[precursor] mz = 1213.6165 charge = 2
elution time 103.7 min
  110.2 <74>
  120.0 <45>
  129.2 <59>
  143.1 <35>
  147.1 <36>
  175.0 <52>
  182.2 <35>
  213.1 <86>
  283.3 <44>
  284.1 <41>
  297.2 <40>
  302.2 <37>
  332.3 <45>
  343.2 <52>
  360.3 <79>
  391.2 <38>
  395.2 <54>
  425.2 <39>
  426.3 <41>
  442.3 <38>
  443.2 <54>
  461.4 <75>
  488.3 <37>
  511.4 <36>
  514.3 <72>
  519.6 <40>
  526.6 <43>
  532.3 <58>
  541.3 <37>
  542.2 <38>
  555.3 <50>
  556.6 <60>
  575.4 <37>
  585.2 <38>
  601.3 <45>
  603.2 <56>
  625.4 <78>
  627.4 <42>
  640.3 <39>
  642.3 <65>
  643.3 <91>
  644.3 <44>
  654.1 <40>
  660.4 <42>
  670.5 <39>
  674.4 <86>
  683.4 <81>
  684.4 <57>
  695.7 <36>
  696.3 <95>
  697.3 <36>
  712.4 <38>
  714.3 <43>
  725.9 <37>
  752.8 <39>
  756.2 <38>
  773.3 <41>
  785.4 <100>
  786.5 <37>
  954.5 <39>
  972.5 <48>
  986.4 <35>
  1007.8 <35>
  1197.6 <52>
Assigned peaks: -
Sequences that fit: unidentified

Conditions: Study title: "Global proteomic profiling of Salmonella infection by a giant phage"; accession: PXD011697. The analysed material came from Salmonella phage SPN3US. Recorded for this sample: material: cells; medium: M9CA medium with glucose. The sample was digested using trypsin. MS used: Orbitrap Fusion Lumos. Fragments were measured at unit resolution, so match them within 0.5 m/z.